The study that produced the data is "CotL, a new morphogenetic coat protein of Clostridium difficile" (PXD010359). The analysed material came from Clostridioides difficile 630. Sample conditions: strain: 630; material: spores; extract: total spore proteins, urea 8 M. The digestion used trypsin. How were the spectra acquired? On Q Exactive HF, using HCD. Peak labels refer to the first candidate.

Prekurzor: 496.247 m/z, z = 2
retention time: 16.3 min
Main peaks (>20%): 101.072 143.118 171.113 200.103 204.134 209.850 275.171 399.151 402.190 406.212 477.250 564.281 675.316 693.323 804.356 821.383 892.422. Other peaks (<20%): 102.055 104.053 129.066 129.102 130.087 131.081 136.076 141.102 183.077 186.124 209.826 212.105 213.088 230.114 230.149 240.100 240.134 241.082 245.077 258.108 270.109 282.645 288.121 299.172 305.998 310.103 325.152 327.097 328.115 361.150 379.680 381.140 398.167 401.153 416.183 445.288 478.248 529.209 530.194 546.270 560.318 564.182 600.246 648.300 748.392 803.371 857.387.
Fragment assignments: no ion series assigned
Candidate peptides: unassigned
Precursor neutral mass: 990.479 Da